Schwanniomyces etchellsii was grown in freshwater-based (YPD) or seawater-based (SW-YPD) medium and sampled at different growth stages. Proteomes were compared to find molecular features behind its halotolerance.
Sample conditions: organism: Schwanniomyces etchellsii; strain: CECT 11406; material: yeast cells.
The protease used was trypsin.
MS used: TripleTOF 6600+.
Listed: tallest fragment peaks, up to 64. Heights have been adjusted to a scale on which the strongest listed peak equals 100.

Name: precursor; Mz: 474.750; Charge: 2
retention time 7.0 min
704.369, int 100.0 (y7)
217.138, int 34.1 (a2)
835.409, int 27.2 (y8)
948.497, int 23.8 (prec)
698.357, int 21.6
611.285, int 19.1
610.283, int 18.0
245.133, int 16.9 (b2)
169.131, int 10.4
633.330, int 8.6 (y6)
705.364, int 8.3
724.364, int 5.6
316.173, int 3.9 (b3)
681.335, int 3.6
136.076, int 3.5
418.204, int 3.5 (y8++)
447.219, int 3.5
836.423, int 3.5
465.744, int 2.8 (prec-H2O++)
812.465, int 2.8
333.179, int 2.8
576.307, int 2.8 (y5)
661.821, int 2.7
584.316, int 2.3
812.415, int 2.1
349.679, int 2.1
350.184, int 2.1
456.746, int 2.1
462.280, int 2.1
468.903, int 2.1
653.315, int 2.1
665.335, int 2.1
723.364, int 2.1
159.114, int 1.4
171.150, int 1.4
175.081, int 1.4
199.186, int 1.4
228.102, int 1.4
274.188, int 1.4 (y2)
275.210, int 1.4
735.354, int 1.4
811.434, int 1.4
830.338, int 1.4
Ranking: {"IMAGNTSVR": "near certain"}
Modifications: none | Elemental formula: C38H69N13O13S | Calculated mass: 947.4859 Da | Intensity explained: 62% | Backbone bonds with an ion: 5 of 8